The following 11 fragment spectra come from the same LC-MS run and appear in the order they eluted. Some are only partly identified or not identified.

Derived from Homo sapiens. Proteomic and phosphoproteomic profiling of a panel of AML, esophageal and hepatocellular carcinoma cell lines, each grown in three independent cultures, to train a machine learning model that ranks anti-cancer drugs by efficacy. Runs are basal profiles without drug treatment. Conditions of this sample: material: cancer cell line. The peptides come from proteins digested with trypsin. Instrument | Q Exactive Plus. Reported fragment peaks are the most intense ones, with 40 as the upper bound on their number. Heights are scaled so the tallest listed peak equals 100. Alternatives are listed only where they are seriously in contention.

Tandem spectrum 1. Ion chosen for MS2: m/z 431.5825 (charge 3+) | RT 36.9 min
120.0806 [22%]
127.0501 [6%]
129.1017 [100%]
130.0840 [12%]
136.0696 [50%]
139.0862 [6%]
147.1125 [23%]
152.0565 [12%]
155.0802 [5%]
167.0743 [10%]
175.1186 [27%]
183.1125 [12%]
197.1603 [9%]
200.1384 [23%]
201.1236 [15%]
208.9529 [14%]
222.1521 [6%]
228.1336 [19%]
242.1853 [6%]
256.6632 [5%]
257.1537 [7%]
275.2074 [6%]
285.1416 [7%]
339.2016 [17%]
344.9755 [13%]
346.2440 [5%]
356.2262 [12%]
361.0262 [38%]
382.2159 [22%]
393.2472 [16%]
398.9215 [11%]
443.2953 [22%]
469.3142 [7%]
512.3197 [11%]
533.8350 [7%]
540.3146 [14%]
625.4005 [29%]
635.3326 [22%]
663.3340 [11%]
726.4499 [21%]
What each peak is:
y1 +K	147.1125
y2 +K	275.2074
y3 +A	346.2440
y4 +P	443.2953
y4^2	222.1521
b2 +KL	242.1853
b3 +N	356.2262
b4 +L	469.3142
y1-18	129.1017
y1-17	130.0840
y5-98	512.3197
y5-98^2	256.6632
y6-98	625.4005
y7-98	726.4499
y10-98^2	533.8350
b3-17	339.2016
precursor-98^3	398.9215
Top candidate: KLNLTLS[Phospho]PAKK (confidence 99%)

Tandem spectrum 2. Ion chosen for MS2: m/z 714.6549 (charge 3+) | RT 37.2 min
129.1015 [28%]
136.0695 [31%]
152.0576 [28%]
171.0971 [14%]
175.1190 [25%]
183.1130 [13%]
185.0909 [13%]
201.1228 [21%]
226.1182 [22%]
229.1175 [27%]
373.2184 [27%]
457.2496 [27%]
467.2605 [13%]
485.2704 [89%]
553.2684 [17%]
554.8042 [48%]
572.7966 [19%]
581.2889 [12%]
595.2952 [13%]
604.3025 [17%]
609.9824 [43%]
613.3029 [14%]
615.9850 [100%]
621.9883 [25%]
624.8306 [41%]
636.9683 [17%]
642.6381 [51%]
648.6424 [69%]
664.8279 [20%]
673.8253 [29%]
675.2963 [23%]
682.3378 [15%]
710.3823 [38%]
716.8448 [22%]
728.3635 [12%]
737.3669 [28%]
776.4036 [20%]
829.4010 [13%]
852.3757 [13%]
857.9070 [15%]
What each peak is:
y5	485.2704
y7 +PQ	710.3823
y13^2	682.3378
b2 +LD	229.1175
y1-18	129.1015
y5-18	467.2605
y13-17^2	673.8253
y14-98^2	716.8448
y16-98^2	829.4010
y17-98^2	857.9070
a2	201.1228
Top candidate: LDTGPQS[Phospho]LSGKST[Phospho]PQPPSGK (confidence 30%); or LDTGPQSLS[Phospho]GKST[Phospho]PQPPSGK (confidence 15%); or LDTGPQS[Phospho]LSGKS[Phospho]TPQPPSGK (confidence 15%); or LDTGPQSLSGKS[Phospho]T[Phospho]PQPPSGK (confidence 10%)

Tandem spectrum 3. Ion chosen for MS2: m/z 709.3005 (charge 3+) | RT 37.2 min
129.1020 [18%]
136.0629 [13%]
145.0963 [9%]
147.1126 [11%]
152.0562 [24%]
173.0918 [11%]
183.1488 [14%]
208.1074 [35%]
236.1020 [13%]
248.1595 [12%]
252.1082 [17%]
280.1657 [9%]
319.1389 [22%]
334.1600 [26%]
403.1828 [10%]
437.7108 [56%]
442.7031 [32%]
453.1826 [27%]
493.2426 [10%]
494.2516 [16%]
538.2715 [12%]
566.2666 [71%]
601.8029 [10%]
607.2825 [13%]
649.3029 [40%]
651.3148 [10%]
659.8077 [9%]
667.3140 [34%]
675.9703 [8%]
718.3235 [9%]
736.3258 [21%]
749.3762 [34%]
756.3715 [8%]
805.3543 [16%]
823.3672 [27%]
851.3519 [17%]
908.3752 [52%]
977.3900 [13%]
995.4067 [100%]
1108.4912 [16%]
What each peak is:
y1 +K	147.1126
y2 +T	248.1595
y4 +NM	493.2426
y5 +N	607.2825
y6 +E	736.3258
y7 +D	851.3519
y8 +G	908.3752
y9 +S	995.4067
y10 +L	1108.4912
b2 +HN	252.1082
b4 +SN	453.1826
b5 +I	566.2666
b6 +T	667.3140
b6^2	334.1600
y1-18	129.1020
y6-18	718.3235
y9-18	977.3900
b6-18	649.3029
b8-98	823.3672
a5	538.2715
Top candidate: HNSNITSS[Phospho]PLSGDENNMTK (confidence 70%); or HNSNITS[Phospho]SPLSGDENNMTK (confidence 30%)

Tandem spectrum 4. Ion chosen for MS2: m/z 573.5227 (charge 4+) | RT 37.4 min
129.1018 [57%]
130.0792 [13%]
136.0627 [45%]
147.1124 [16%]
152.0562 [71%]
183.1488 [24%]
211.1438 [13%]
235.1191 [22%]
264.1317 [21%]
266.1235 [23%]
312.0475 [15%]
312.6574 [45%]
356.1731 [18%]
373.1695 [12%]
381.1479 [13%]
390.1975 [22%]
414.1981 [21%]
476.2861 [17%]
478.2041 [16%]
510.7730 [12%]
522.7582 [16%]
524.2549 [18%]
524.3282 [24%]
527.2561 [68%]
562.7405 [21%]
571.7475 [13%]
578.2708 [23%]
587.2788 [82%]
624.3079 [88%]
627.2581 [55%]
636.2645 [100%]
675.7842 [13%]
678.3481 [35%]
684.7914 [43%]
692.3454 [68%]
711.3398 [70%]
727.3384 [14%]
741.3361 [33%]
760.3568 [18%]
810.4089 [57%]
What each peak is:
y1 +K	147.1124
y3 +QD	390.1975
y4 +H	527.2561
y4^2	264.1317
y5 +P	624.3079
y5^2	312.6574
y6 +S	711.3398
y6^2	356.1731
y7 +V	810.4089
y9^2 +PL	510.7730
b9^2	571.7475
b10^2 +E	636.2645
b11^2 +P	684.7914
b12^2 +L	741.3361
y1-18	129.1018
y3-17	373.1695
b4-98	414.1981
b9-98^2	522.7582
b9-18^2	562.7405
b10-98^2	587.2788
b10-18^2	627.2581
b11-18^2	675.7842
b12-98^2	692.3454
PL-28 internal	183.1488
PL internal	211.1438
PH internal	235.1191
HQ internal	266.1235
HQD internal	381.1479
PHQD internal	478.2041
PFRETE internal	760.3568
Top candidate: KSES[Phospho]PFRETEPLVSPHQDK (confidence 75%); or KS[Phospho]ESPFRETEPLVSPHQDK (confidence 20%)

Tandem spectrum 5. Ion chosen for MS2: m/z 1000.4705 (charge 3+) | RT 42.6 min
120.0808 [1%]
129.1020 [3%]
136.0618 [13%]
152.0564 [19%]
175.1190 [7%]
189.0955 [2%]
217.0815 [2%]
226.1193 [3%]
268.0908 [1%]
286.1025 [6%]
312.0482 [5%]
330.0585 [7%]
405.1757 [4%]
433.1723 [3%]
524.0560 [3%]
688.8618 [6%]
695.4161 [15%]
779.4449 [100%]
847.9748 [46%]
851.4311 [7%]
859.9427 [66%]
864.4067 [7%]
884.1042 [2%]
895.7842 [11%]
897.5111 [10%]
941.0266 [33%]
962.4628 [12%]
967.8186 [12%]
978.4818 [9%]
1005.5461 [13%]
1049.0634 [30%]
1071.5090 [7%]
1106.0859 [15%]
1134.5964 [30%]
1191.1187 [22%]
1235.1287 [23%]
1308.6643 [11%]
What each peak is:
y1 +R	175.1190
y6	695.4161
y14^2	779.4449
y15^2 +H	847.9748
y16^2 +V	897.5111
y17^2 +S	941.0266
y18^2 +E	1005.5461
y19^2 +S	1049.0634
y20^2 +N	1106.0859
y21^2 +G	1134.5964
y23^2 +SN	1235.1287
y24^2 +F	1308.6643
b2 +SE	217.0815
b3-98	286.1025
b4-98	433.1723
precursor-98^3	967.8186
PQ internal	226.1193
imm(F)	120.0808
Top candidate: SES[Phospho]FSNGNSESVHPALQRPAEPQVPVR (confidence 90%); or S[Phospho]ESFSNGNSESVHPALQRPAEPQVPVR (confidence 10%)

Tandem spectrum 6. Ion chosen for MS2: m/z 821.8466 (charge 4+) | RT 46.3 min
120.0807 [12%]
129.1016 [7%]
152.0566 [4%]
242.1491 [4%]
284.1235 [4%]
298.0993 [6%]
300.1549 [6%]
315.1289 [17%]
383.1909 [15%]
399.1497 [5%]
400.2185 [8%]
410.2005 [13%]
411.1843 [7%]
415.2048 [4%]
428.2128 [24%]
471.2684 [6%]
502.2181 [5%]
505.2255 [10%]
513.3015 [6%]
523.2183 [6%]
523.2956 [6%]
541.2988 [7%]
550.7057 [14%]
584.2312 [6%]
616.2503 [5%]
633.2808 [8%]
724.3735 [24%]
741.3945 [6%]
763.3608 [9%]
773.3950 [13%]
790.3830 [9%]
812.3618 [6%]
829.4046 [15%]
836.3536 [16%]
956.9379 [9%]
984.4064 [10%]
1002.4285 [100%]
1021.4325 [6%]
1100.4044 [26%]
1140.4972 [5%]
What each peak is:
y4	505.2255
y5 +Q	633.2808
y7 +PV	829.4046
y7^2	415.2048
y1-18	129.1016
y5-17	616.2503
b3-18	298.0993
b4-18	399.1497
b6-18	584.2312
imm(F)	120.0807
Top candidate: EGETQGVAFEHESPADFQNSQS[Phospho]PVQDQDK (confidence 25%); or EGETQGVAFEHES[Phospho]PADFQNSQSPVQDQDK (confidence 25%); or EGETQGVAFEHESPADFQNS[Phospho]QSPVQDQDK (confidence 5%)

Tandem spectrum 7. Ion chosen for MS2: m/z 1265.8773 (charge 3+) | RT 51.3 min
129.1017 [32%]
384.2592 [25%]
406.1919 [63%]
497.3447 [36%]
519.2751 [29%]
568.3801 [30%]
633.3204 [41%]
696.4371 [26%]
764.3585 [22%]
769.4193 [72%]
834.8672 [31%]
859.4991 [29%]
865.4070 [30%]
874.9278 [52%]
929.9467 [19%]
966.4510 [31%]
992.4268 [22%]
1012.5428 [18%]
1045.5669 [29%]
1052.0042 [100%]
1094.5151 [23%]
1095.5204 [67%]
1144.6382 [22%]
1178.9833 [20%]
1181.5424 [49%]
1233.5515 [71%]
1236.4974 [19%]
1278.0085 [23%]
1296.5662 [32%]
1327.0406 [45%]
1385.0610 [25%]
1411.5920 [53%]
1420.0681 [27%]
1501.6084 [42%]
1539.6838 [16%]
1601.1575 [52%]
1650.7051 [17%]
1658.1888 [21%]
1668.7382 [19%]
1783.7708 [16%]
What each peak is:
y7	769.4193
y10 +GSV	1012.5428
y17^2	874.9278
y20^2 +PEQ	1052.0042
y21^2 +S	1095.5204
y18-18^2	929.9467
Top candidate: VADS[Phospho]SSFDEDSSDALSPEQPASHESQGSVPSPLEAR (confidence 15%); or VADSS[Phospho]SFDEDSSDALSPEQPASHESQGSVPSPLEAR (confidence 10%); or VADSSS[Phospho]FDEDSSDALSPEQPASHESQGSVPSPLEAR (confidence 10%); or VADSSSFDEDSS[Phospho]DALSPEQPASHESQGSVPSPLEAR (confidence 10%)

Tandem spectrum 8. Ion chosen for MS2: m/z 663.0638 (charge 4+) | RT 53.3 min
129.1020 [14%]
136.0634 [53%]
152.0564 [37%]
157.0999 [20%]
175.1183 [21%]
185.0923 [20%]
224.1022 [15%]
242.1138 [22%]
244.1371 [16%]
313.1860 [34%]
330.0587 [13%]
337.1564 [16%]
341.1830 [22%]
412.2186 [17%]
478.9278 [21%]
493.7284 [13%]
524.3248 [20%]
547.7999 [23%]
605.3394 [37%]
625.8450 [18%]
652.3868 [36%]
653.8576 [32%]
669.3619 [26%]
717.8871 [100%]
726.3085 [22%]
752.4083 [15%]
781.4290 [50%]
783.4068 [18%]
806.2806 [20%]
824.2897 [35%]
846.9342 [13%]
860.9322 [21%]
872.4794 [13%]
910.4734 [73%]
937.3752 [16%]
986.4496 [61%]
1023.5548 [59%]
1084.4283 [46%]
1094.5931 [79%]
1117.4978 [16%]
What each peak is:
y1 +R	175.1183
y4 +HVL	524.3248
y6 +GA	652.3868
y7 +E	781.4290
y8 +E	910.4734
y9 +L	1023.5548
y10 +A	1094.5931
y10^2	547.7999
y12^2 +GV	625.8450
y13^2 +S	669.3619
y14^2 +P	717.8871
y14^3	478.9278
y15^2 +M	783.4068
b9	1084.4283
b7-18	824.2897
b8-18	937.3752
b9-98	986.4496
b9-98^2	493.7284
b10-98	1117.4978
PS internal	185.0923
PSG-18 internal	224.1022
PSG internal	242.1138
PSGV internal	341.1830
PSGVA internal	412.2186
Top candidate: RQES[Phospho]SSSLEMPSGVALEEGAHVLR (confidence 40%); or RQESS[Phospho]SSLEMPSGVALEEGAHVLR (confidence 30%); or RQESSS[Phospho]SLEMPSGVALEEGAHVLR (confidence 15%)

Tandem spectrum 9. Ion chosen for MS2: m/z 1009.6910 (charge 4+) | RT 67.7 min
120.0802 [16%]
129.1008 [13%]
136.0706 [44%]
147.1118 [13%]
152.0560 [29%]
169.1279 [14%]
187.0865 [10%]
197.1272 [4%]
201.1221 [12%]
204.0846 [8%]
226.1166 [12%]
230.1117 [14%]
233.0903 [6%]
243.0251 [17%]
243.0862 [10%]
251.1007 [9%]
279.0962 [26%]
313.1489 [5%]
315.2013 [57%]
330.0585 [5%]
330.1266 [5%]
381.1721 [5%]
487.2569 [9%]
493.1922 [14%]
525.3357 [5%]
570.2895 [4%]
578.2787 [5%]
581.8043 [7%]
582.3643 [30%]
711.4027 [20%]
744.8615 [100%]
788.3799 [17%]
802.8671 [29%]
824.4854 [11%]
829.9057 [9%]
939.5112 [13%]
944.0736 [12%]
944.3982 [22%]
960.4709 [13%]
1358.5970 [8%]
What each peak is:
y1 +K	147.1118
y3 +PA	315.2013
y5 +PL	525.3357
y6 +G	582.3643
y7 +E	711.4027
y8 +I	824.4854
y9 +D	939.5112
y11^2 +EA	570.2895
y16^2	802.8671
b2 +YD	279.0962
b4 +VD	493.1922
y1-18	129.1008
y2-17	201.1221
b7-18	788.3799
a2	251.1007
DVD internal	330.1266
Top candidate: YDVDLSLTTQDTEHDMVISTS[Phospho]PSGGS[Phospho]EADIEGPLPAK (confidence 15%); or YDVDLSLTTQDTEHDMVISTS[Phospho]PS[Phospho]GGSEADIEGPLPAK (confidence 10%); or YDVDLS[Phospho]LTTQDTEHDMVISTSPSGGS[Phospho]EADIEGPLPAK (confidence 10%); or YDVDLS[Phospho]LTTQDTEHDMVISTS[Phospho]PSGGSEADIEGPLPAK (confidence 5%)

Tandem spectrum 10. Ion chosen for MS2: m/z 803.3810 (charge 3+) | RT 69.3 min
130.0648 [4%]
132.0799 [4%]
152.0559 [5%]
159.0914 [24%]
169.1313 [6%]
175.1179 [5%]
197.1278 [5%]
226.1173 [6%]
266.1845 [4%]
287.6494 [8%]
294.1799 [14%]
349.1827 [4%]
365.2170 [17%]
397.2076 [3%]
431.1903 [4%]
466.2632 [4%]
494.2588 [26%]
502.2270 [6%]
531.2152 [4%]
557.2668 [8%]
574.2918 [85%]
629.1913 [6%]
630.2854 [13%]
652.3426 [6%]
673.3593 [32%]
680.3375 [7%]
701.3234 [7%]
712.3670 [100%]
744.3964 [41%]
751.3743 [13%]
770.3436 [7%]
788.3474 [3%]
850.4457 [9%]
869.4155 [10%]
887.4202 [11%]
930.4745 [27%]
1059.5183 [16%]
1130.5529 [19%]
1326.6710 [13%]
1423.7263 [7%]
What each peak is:
y1 +R	175.1179
y3 +SS	349.1827
y5 +PQ	574.2918
y5^2	287.6494
y6 +V	673.3593
y7 +A	744.3964
y8 +W	930.4745
y9 +E	1059.5183
y10 +A	1130.5529
y12 +PV	1326.6710
y13 +P	1423.7263
y13^2	712.3670
b5	629.1913
y5-17	557.2668
b5-98	531.2152
b6-98	630.2854
b7-98	701.3234
b8-98	788.3474
b9-98	887.4202
VP-28 internal	169.1313
VP internal	197.1278
PQ internal	226.1173
VPP internal	294.1799
PPVA internal	365.2170
PVAE internal	397.2076
PPVAE internal	494.2588
PPVAEW internal	680.3375
imm(W)	159.0914
Top candidate: AQS[Phospho]FDVASVPPVAEWAVPQSSR (confidence 99%)

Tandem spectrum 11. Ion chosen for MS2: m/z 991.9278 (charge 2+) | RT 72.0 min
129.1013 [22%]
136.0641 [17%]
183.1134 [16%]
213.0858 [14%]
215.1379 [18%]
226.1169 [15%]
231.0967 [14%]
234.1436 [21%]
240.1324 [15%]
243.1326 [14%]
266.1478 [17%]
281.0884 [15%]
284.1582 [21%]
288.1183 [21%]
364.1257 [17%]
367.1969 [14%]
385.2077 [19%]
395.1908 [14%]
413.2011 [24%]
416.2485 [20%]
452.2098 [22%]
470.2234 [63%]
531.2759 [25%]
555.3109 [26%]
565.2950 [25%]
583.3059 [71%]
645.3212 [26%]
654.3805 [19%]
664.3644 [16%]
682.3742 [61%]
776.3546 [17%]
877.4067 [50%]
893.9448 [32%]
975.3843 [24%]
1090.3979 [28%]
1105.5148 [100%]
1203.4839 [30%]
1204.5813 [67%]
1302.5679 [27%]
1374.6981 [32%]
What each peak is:
y2 +SK	234.1436
y8	975.3843
y9 +D	1090.3979
y10 +L	1203.4839
y11 +V	1302.5679
b2 +S[Phospho]L	281.0884
y1-18	129.1013
y4-98	416.2485
y5-98	531.2759
y6-98	645.3212
y7-98	776.3546
y8-98	877.4067
y10-98	1105.5148
y11-98	1204.5813
y13-98	1374.6981
b2-98	183.1134
b3-98	284.1582
b3-18	364.1257
b4-98	413.2011
b5-98	470.2234
b6-98	583.3059
b7-98	682.3742
TE-18 internal	213.0858
LT internal	215.1379
TE internal	231.0967
TEG internal	288.1183
Top candidate: S[Phospho]LTEGLVLDTMNDS[Phospho]LSK (confidence 90%); or S[Phospho]LTEGLVLDTMNDSLS[Phospho]K (confidence 5%)